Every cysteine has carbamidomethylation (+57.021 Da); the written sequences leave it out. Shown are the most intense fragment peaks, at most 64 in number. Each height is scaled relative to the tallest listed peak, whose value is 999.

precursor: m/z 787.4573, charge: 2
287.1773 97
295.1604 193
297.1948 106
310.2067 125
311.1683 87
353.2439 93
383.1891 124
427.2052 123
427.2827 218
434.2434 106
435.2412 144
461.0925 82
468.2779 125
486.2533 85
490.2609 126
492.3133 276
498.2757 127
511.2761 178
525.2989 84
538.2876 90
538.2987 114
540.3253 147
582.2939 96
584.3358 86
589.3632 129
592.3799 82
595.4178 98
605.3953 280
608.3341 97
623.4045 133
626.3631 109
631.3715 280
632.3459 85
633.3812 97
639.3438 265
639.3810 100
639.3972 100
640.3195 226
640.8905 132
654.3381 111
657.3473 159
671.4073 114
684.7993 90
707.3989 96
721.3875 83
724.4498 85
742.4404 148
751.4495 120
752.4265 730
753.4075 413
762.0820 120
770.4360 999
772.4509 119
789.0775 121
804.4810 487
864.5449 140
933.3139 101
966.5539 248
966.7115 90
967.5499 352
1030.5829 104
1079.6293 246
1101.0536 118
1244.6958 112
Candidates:
#1 AVAVTNTLPVLLSLY [0.90]
Elemental formula: C74H124N16O21
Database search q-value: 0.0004
Termini: one end was not made by the enzyme
Fragment annotation:
287.1773 97 ?
295.1604 193 y2
297.1948 106 ?
310.2067 125 int LPV
311.1683 87 ?
353.2439 93 ?
383.1891 124 ?
427.2052 123 ?
427.2827 218 ?
434.2434 106 ?
435.2412 144 ?
461.0925 82 ?
468.2779 125 ?
486.2533 85 ?
490.2609 126 ?
492.3133 276 ?
498.2757 127 ?
511.2761 178 ?
525.2989 84 ?
538.2876 90 ?
538.2987 114 b6-H2O
540.3253 147 ?
582.2939 96 ?
584.3358 86 ?
589.3632 129 ?
592.3799 82 ?
595.4178 98 ?
605.3953 280 ?
608.3341 97 ?
623.4045 133 int PVLLSL
626.3631 109 ?
631.3715 280 ?
632.3459 85 ?
633.3812 97 ?
639.3438 265 b7-H2O
639.3810 100 ?
639.3972 100 ?
640.3195 226 b7-NH3
640.8905 132 ?
654.3381 111 ?
657.3473 159 b7
671.4073 114 ?
684.7993 90 ?
707.3989 96 ?
721.3875 83 ?
724.4498 85 ?
742.4404 148 a8
751.4495 120 ?
752.4265 730 b8-H2O
753.4075 413 b8-NH3
762.0820 120 ?
770.4360 999 b8
772.4509 119 ?
789.0775 121 ?
804.4810 487 y7
864.5449 140 ?
933.3139 101 ?
966.5539 248 b10
966.7115 90 ?
967.5499 352 ?
1030.5829 104 ?
1079.6293 246 b11
1101.0536 118 ?
1244.6958 112 ?

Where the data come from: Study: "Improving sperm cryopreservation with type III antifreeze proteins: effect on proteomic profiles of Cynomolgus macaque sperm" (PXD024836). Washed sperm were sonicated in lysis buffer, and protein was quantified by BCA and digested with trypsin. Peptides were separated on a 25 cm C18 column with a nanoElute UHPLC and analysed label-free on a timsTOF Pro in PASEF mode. Proteins were subjected to digestion with trypsin. Spectrometer: timsTOF Pro.